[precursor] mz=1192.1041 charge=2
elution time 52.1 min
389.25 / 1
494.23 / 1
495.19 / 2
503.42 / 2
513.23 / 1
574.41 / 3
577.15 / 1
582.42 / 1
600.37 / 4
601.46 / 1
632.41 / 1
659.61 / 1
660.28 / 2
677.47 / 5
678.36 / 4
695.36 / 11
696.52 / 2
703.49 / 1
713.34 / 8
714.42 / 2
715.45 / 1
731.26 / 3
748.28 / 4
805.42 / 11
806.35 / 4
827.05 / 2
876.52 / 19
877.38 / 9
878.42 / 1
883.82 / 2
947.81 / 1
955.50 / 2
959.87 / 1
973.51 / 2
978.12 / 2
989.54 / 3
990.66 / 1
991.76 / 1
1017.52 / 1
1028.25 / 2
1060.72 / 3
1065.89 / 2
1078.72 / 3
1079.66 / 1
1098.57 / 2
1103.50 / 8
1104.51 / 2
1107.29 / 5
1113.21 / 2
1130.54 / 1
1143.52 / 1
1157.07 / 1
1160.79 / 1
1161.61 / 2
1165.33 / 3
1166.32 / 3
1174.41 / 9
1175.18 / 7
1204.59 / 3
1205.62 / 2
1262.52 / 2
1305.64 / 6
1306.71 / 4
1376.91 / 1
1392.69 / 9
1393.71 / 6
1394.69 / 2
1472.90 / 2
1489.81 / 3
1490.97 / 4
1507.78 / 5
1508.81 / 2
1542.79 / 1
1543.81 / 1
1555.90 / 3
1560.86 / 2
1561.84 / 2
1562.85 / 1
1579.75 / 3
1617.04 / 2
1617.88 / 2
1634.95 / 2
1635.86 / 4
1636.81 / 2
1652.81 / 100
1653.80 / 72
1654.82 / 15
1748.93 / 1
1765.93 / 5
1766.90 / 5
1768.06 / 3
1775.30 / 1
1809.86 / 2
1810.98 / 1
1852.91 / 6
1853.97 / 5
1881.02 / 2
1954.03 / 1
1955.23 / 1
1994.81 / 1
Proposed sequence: GIGTTTSLPYSTTNIAGC(+71.04)ANTLR
Confidence: 99%
Modifications: propionamide on C18 | Formula: C100H167N29O36S | Calculated monoisotopic mass: 2382.1849 Da | Precursor error: +3.7 ppm | Intensity explained: 69% | Cleavages seen: 15 of 22 | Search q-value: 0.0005 | Stretches of unproven order: G1-I2, G3-S7, T21-R23
Assignments: 1652.81 (y15) | 1653.80 (y15 M+1) | 876.52 (y8) | 805.42 (y7) | 1392.69 (y13) | 877.38 (y8 M+1) | 1103.50 (y10) | 713.34 (b8-18) | 1305.64 (y12) | 1393.71 (y13 M+1) | 1765.93 (y16) | 1766.90 (y16 M+1) | 1507.78 (b15) | 1107.29 (y21^2) | 748.28 (y6) | 806.35 (y7 M+1) | 600.37 (b7-18) | 1306.71 (y12 M+1) | 1635.86 (b17) | 1204.59 (y11) | 574.41 (y5) | 1555.90 (y14) | 989.54 (y9) | 1489.81 (b15-18) | 973.51 (b10-18) | 1161.61 (b12-18) | 1809.86 (b18) | 1394.69 (b14) | 1561.84 (b16-17) | 1508.81 (b15 M+1) | 1104.51 (y10 M+1) | 1881.02 (b19) | 1560.86 (b16-18) | 714.42 (b8-18 M+1) | 1636.81 (b17 M+1) | 1205.62 (y11 M+1) | 389.25 (y3) | 990.66 (y9 M+1) | 1810.98 (b18 M+1) | 1562.85 (b16-17 M+1) | 601.46 (b7-18 M+1)

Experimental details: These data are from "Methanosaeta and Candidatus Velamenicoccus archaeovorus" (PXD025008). Sample conditions: run type: fraction series; organism: Methanosaeta and Candidatus Velamenicoccus archaeovorus (enrichment culture); material: cells; medium: methanogenic medium with limonene as carbon source; extract: 10 000 S pellet (10kS cells); fraction: gel slice 10. The enzyme used for digestion was trypsin. Run on LTQ Orbitrap Velos, fragmented with CID. The fragment scans are low resolution (about ±0.5 m/z).